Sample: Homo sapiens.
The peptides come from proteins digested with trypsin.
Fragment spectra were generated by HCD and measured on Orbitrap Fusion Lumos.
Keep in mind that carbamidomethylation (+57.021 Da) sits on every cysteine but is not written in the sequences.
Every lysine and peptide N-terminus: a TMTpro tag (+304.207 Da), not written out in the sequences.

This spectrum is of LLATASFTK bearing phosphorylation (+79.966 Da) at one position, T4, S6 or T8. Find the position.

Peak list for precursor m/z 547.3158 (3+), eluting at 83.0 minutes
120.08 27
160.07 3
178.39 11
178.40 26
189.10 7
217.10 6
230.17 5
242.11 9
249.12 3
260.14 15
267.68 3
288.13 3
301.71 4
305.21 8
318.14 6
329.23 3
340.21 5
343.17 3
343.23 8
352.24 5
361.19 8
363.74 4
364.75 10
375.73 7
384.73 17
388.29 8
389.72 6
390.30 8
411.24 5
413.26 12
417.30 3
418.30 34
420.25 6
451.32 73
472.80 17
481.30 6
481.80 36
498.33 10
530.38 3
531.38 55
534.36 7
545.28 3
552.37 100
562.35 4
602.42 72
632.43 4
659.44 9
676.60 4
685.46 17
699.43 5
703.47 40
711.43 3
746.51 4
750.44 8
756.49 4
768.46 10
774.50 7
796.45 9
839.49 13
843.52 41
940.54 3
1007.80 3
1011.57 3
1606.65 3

The modification sits at S6, so the peptide is LLATAS(ph)FTK. On the basis of b4 at 703.47 and b5 at 774.50, the site that fits is S6, not T4. S6 fits y2 at 552.37 and y3 at 699.43; the alternative, T8, fails to.

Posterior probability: 99%
Explained peaks: immonium F = 120.08; internal FT = 249.12; y2-H2O^2 = 267.68; cleaved tag = 305.21; y4-H3PO4^2 = 384.73; a1 = 390.30; b1 = 418.30; y5-H3PO4^2 = 420.25; y1 = 451.32; b2 = 531.38; y2-H2O = 534.36; y2 = 552.37; b3 = 602.42; b4-H2O = 685.46; y3 = 699.43; b4 = 703.47; a5 = 746.51; b5-H2O = 756.49; y4-H3PO4 = 768.46; b5 = 774.50; y5-H3PO4 = 839.49; b6-H3PO4 = 843.52; y6-H3PO4 = 940.54; y7-H3PO4 = 1011.57